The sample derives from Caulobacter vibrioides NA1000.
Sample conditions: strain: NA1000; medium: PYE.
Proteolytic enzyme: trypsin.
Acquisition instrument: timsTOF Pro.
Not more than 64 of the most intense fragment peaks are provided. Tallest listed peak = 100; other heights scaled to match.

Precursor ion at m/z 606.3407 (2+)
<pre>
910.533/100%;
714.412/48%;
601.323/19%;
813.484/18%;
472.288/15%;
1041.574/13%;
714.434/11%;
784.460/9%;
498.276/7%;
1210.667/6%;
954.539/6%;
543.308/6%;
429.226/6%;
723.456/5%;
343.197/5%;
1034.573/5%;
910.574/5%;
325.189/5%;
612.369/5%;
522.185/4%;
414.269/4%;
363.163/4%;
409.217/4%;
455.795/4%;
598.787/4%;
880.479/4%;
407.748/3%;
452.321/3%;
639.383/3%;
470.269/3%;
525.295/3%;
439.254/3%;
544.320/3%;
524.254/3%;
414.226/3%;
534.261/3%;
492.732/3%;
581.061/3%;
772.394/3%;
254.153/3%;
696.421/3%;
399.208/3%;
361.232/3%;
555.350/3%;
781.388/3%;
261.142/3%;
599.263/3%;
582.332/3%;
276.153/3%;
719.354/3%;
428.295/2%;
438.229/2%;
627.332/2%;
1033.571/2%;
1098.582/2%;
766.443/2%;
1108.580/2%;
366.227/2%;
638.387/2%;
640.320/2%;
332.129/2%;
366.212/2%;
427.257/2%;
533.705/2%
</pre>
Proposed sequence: LGMPVIEPTVR (99%)
PTMs: none | Calculated mass: 1210.6744 Da | Share of listed intensity explained: 54% | Cleavages seen: 7 of 10 | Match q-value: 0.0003 | Protein's organism: Caulobacter vibrioides | Order not fixed by the main ion series: P8-R11
Annotation: b4 at 399.208, internal PVIE at 439.254, y4 at 472.288, b5 at 498.276, y5 at 601.323, y6 at 714.412, y7 at 813.484, y8 at 910.533, y9 at 1041.574, y10 at 1098.582